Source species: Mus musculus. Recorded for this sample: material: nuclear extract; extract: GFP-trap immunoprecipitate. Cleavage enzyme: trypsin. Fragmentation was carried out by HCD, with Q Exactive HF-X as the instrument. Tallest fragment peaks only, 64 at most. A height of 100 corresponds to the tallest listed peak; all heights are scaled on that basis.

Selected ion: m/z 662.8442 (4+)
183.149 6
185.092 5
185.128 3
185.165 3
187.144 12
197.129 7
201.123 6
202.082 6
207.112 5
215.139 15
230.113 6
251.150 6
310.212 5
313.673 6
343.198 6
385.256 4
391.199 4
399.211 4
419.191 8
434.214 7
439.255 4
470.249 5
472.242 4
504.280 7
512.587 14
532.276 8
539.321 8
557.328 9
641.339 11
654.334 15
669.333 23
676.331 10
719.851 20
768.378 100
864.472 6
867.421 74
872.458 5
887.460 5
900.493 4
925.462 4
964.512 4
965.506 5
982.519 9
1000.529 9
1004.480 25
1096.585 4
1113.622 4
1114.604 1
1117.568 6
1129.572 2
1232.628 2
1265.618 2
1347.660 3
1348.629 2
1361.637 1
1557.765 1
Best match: LTITQLESNIPSSFLHPNWASHR
Match probability: 99%
PTMs: none; Monoisotopic mass: 2647.3507 Da; Precursor error: -1.1 ppm; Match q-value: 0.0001; From protein: Bromodomain PHD finger transcription factor (Bptf, A2A654); Position in protein: 920-942; Taxon: Mus musculus; Observed mass: 2647.348 Da; Order taken from the database: L1-T2, I3-Q5, L6-E7, S8-N9, S13-F14, P17-W19, S21-R23
Peak labels: PS internal 185.092; a2 187.144; b2-H2O 197.129; SN internal 202.082; b2 215.139; TQ internal 230.113; LH internal 251.150; b3-H2O 310.212; ITQ internal 343.198; y3 399.211; PSSF internal 419.191; y7++ 434.214; y4 470.249; TQLE internal 472.242; y13+++ 512.587; PSSFL internal 532.276; b5-H2O 539.321; b5 557.328; PSSFLH internal 669.333; y11++ 676.331; y12++ 719.851; y13++ 768.378; y7 867.421; y16++ 925.462; b9-H2O 982.519; b9 1000.529; y8 1004.480; b10-NH3 1096.585; b10 1113.622; y9 1117.568